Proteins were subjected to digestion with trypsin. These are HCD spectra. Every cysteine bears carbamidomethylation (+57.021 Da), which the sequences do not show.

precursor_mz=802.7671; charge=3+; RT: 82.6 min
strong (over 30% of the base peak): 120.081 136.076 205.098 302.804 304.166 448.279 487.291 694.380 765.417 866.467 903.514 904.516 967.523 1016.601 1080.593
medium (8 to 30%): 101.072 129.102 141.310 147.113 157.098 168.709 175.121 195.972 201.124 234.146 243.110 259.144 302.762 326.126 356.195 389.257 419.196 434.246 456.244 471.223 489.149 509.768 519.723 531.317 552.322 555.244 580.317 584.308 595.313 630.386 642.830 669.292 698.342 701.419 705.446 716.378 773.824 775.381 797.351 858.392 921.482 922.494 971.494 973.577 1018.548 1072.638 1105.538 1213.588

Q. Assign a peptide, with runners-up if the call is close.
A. FGVIYYDINQIITTAVM(ox)TLSK (0.99)

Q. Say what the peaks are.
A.
101.07	imm Q
120.08	imm F
129.10	y1-H2O+
136.08	imm Y
147.11	y1+
157.10	int GV
201.12	int LS
205.10	b2+
234.15	y2+
243.11	int NQ
304.17	b3+
356.20	int INQ
419.20	int TAVM(ox)
448.28	y4+
471.22	int DINQ
531.32	y5-CH4SO+
552.32	a5+
555.24	int IYYD
580.32	b5+
595.31	y5+
630.39	y6-CH4SO+
694.38	y6+
701.42	y7-CH4SO+
765.42	y7+
858.39	b7+
866.47	y8+
903.51	y9-CH4SO+
967.52	y9+
971.49	b8+
1016.60	y10-CH4SO+
1080.59	y10+
1213.59	b10+